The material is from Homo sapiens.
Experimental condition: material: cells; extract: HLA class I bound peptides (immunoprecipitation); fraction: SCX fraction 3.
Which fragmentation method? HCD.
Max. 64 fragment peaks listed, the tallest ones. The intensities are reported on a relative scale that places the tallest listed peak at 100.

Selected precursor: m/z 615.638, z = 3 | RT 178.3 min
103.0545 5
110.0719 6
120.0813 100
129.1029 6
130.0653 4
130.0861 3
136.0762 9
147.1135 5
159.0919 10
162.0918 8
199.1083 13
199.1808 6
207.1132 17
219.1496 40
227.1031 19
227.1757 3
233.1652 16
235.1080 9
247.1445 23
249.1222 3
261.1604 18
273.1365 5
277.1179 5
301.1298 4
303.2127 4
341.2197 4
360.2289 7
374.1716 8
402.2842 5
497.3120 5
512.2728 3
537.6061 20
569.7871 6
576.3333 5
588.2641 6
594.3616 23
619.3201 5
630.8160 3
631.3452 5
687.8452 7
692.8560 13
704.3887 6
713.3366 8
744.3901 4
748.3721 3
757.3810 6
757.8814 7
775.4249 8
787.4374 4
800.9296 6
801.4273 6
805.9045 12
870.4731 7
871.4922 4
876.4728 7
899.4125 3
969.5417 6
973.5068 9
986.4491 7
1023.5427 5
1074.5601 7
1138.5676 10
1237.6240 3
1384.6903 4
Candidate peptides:
1. FSPEFVDFTAQC[Carbamidomethyl]LRK | firm, 99%
Mods: carbamidomethylation on C12
Calculated mass: 1843.8927 Da
Bonds covered: 12 of 14
From protein: Dual specificity mitogen-activated protein kinase kinase 3 (MAP2K3, P46734)
Protein's organism: Homo sapiens
Measured neutral mass: 1843.892 Da
Order not fixed by the main ion series: F1-S2, C12-L13
Explained peaks: y1 (147.1135) | y2 (303.2127) | y4 (576.3333) | y5 (704.3887) | y6 (775.4249) | y7 (876.4728) | y8 (1023.5427) | y8²⁺ (512.2728) | y9 (1138.5676) | y9²⁺ (569.7871) | y10²⁺ (619.3201) | y11²⁺ (692.8560) | y12²⁺ (757.3810) | y13²⁺ (805.9045) | y13³⁺ (537.6061) | b2 (235.1080) | y1-H2O (129.1029) | y1-NH3 (130.0861) | y12-H2O²⁺ (748.3721) | a2 (207.1132) | int(PEF) (374.1716) | int(PEFVD) (588.2641) | F immonium (120.0813) | y12²⁺+i (757.8814)